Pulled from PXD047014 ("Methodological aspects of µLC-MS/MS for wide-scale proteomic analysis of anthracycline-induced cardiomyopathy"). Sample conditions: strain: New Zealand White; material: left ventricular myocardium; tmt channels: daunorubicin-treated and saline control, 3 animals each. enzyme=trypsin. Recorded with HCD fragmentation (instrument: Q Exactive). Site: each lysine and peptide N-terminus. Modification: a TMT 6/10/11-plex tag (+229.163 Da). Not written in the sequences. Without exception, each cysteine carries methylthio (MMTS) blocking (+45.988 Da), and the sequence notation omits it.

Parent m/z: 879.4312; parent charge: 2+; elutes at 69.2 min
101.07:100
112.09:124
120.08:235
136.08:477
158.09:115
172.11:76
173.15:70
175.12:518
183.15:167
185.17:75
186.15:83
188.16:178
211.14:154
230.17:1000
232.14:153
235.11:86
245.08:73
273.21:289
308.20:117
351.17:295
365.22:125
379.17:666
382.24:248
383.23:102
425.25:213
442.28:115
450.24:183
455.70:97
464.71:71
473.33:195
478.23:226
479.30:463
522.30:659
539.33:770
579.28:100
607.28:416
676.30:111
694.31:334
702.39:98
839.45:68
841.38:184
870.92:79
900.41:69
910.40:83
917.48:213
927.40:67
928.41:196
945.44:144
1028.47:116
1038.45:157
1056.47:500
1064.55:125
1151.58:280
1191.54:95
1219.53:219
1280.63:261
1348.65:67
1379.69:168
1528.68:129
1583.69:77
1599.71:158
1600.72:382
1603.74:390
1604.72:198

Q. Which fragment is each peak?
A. 175.12 (y_1 +R), 232.14 (y_2 +G), 442.28 (y_4 +PL), 539.33 (y_5 +P), 702.39 (y_6 +Y), 917.48 (y_8 +SQ), 1064.55 (y_9 +F), 1151.58 (y_10 +S), 1280.63 (y_11 +E), 1379.69 (y_12 +V), 379.17 (b_1 +C), 478.23 (b_2 +V), 607.28 (b_3 +E), 694.31 (b_4 +S), 841.38 (b_5 +F), 928.41 (b_6 +S), 1056.47 (b_7 +Q), 1219.53 (b_8 +Y), 158.09 (y_1-NH3), 425.25 (y_4-NH3), 522.30 (y_5-NH3), 676.30 (b_4-H2O), 910.40 (b_6-H2O), 1038.45 (b_7-H2O), 351.17 (a_1), 450.24 (a_2), 579.28 (a_3), 900.41 (a_6), 1028.47 (a_7), 1191.54 (a_8), 870.92 (precursor-NH3++), 183.15 (internal-PL-CO), 211.14 (internal-PL), 235.11 (internal-SF), 308.20 (internal-PPL), 365.22 (internal-PPLG), 101.07 (imm. Q), 112.09 (imm. R-NH3), 120.08 (imm. F), 136.08 (imm. Y), 230.17 (intact tag)

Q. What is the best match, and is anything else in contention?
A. {"CVESFSQYPPLGR": "99%"}

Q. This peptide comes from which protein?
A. Elongation factor 1-alpha 2 (EEF1A2, Q71V39), residues 411 to 423.

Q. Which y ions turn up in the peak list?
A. y1, y2, y4, y5, y6, y8, y9, y10, y11 and y12.